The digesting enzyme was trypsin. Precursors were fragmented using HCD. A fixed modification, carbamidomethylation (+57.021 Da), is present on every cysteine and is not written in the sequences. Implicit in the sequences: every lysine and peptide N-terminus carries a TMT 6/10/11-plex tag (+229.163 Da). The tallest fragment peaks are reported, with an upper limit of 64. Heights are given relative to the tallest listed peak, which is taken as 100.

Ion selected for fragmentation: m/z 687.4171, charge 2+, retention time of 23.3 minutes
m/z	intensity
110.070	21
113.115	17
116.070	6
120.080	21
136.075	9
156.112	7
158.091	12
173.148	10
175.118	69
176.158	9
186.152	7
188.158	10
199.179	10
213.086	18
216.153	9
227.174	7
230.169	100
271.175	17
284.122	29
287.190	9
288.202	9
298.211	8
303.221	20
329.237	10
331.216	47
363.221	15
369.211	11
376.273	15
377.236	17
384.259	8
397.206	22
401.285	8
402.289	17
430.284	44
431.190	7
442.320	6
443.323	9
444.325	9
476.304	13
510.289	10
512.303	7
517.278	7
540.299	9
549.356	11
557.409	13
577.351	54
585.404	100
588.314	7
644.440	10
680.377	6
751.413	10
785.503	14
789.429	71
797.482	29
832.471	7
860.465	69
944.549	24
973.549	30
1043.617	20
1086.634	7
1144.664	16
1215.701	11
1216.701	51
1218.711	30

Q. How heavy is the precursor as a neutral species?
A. Taking the proton mass 1.00728 off the m/z and then multiplying by 2 gives 1372.820 Da.

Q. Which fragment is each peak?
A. immonium F (120.080), y(1)-NH3 (158.091), y(1) (175.118), internal II-CO (199.179), internal PD (213.086), internal II (227.174), tag ion (230.169), y(2)-NH3 (271.175), internal PDA (284.122), y(2) (288.202), internal AII (298.211), a(1) (303.221), b(1) (331.216), y(3)-NH3 (384.259), internal PDAI (397.206), y(3) (401.285), a(2) (402.289), b(2) (430.284), internal FPDA (431.190), internal PDAII (510.289), a(3) (549.356), b(3) (577.351), y(5) (585.404), b(5) (789.429), y(7) (797.482), a(6) (832.471), b(6) (860.465), y(8) (944.549), b(7) (973.549), y(9) (1043.617), b(8) (1086.634)

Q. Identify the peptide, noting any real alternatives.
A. TVFPDAIIIR (very strong, 99%)

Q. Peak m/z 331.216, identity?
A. At m/z 331.216 the ion is b(1), which denotes the first residue (T), charge 1+.

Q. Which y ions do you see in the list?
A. y1, y2, y3, y5, y7, y8 and y9.

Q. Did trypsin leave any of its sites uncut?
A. Zero.

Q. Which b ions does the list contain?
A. b1, b2, b3, b5, b6, b7 and b8.